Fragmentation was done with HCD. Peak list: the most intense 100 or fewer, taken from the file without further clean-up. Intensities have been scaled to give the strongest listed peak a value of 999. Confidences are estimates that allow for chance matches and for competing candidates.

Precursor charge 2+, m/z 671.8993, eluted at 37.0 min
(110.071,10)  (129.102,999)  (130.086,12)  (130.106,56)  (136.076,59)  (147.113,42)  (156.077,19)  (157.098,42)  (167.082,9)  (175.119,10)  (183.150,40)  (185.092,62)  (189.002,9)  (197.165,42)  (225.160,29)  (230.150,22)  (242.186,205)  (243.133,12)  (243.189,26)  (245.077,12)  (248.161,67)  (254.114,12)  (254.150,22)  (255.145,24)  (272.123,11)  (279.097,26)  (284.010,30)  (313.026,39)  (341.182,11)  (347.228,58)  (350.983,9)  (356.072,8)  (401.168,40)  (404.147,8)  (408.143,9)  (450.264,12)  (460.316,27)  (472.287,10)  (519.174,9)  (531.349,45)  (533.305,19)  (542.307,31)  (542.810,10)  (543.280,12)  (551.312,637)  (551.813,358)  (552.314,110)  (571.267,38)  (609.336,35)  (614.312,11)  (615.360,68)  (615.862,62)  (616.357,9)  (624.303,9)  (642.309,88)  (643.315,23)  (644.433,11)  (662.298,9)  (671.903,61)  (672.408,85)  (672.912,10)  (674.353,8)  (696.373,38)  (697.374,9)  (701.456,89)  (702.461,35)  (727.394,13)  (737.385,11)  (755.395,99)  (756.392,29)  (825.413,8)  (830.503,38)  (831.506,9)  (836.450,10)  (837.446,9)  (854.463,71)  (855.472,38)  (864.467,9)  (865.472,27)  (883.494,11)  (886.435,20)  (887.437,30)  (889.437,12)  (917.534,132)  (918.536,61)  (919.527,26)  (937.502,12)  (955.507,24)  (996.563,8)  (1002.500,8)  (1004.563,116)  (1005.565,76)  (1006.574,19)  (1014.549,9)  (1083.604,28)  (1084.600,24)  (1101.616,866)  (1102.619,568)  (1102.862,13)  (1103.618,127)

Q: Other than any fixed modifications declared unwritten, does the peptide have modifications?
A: No, nothing to report.

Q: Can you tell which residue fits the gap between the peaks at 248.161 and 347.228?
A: For a gap of 99.067, the match is valine (V), with residue mass 99.068.

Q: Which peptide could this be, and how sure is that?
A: LKPSSEGLAIVTK (0.99)

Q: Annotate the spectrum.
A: 147.113 y1, 248.161 y2, 347.228 y3, 460.316 y4, 531.349 y5, 644.433 y6, 701.456 y7, 830.503 y8, 917.534 y9, 1004.563 y10, 1101.616 y11, 551.312 y11++, 615.360 y12++, 242.186 b2, 883.494 b9, 996.563 b10, 129.102 y1-H2O, 130.086 y1-NH3, 230.150 y2-H2O, 450.264 y9-H2O++, 1083.604 y11-H2O, 542.307 y11-H2O++, 225.160 b2-NH3, 341.182 b7-H2O++, 865.472 b9-H2O, 671.903 p++, 157.098 int(PS-CO), 167.082 int(PS-H2O), 185.092 int(PS), 254.114 int(PSS-H2O), 272.123 int(PSS), 401.168 int(PSSE), 130.106 y1-H2O 13C, 243.189 b2 13C, 542.810 y11-H2O++ 13C, 551.813 y11++ 13C, 552.314 y11++ 13C2, 615.862 y12++ 13C, 672.408 p++ 13C, 672.912 p++ 13C2, 702.461 y7 13C, 831.506 y8 13C, 918.536 y9 13C, 1005.565 y10 13C, 1006.574 y10 13C2, 1084.600 y11-H2O 13C, 1102.619 y11 13C, 1103.618 y11 13C2

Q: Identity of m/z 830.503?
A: m/z 830.503 corresponds to y8, i.e. the last 8 residues (EGLAIVTK), charge 1+.

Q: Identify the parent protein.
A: RNA-binding protein RO60 (RO60, P10155), residues 188 to 200.

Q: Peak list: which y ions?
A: y1, y2, y3, y4, y5, y6, y7, y8, y9, y10, y11 and y12.